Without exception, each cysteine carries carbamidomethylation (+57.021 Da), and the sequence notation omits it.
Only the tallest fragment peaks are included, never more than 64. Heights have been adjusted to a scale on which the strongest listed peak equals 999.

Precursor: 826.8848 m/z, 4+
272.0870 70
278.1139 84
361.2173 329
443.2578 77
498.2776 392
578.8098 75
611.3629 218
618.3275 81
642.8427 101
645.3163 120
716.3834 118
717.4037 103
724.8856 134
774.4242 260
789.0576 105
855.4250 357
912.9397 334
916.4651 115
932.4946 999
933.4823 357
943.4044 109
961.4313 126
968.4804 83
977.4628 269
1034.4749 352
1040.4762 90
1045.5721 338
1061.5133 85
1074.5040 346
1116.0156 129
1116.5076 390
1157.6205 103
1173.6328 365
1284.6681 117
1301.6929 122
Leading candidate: DSSK(gg)LNDSLYNEDCTFQQLGTYIHSVR
Reliability: 99%
Modified residues: a diglycine remnant of ubiquitin on K4 | Mass error: -0.0 ppm | Protein match: Anaphase-promoting complex subunit 1 (Anapc1, P53995) | Position in protein: 562-588 | Species: Mus musculus | Precursor neutral mass: 3303.510 Da
Ion assignments:
272.0870 70 b3-H2O
278.1139 84 int(YN)
361.2173 329 y3
443.2578 77 int(SK(gg)L)
498.2776 392 y4
578.8098 75 y10-NH3 2+
611.3629 218 y5
618.3275 81 unassigned
642.8427 101 y11-NH3 2+
645.3163 120 b5
716.3834 118 y12-NH3 2+
717.4037 103 unassigned
724.8856 134 y12 2+
774.4242 260 y6
789.0576 105 unassigned
855.4250 357 y14 2+
912.9397 334 y15 2+
916.4651 115 unassigned
932.4946 999 y8
933.4823 357 unassigned
943.4044 109 b8-H2O
961.4313 126 b8
968.4804 83 unassigned
977.4628 269 y16 2+
1034.4749 352 y17 2+
1040.4762 90 unassigned
1045.5721 338 y9
1061.5133 85 unassigned
1074.5040 346 b9
1116.0156 129 y18 2+
1116.5076 390 unassigned
1157.6205 103 unassigned
1173.6328 365 y10
1284.6681 117 y11-NH3
1301.6929 122 y11

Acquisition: Sample source (organism): Mus musculus. Recorded for this sample: material: macrophages; treatment: vehicle (PBS); extract: K-ε-GG ubiquitin remnant peptide enrichment. The enzyme used for digestion was trypsin. The mass spectrometer used was Q Exactive, with HCD as the fragmentation method.